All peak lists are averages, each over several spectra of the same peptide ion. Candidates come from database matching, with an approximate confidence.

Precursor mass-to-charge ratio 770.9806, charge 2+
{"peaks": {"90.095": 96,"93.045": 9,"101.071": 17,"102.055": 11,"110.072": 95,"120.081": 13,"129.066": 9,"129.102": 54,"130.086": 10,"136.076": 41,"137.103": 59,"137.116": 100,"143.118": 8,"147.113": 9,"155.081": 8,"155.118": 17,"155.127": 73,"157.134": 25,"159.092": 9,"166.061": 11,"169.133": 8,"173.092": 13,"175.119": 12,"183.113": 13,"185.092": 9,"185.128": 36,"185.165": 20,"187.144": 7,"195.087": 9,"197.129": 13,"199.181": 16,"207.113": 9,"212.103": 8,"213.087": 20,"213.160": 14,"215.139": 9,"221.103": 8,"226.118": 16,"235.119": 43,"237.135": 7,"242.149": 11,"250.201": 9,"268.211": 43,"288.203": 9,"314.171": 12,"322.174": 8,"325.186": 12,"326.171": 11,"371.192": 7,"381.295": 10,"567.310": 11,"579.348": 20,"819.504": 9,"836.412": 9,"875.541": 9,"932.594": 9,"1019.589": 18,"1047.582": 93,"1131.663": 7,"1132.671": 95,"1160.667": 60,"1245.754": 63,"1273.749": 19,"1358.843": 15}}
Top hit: IAEVR(+10)PQVSGIILK(+8)
Reliability: 0.99
Other possibilities: none
Modified residues: a heavy SILAC label on R5 and a heavy SILAC label on K14 | Elemental formula: C57[13C]12H123N13[15N]6O19 | Calculated monoisotopic mass: 1539.9467 Da | Intensity explained: 47% | Backbone bonds with an ion: 7 of 13 | Stretches of unproven order: I1-A2, V4-R5, P6-G10
Annotation: 155.127 [y1+], 268.211 [y2+], 381.295 [y3+], 185.128 [b2+], 314.171 [b3+], 579.348 [b5+], 1047.582 [b10+], 1160.667 [b11+], 1273.749 [b12+], 137.116 [y1-H2O+], 250.201 [y2-H2O+], 157.134 [a2+], 1019.589 [a10+], 1132.671 [a11+], 1245.754 [a12+], 325.186 [internal PQV], 101.071 [imm. Q], 102.055 [imm. E]

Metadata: In terms of species, the sample is from Escherichia coli. For these spectra the fragmentation method was HCD.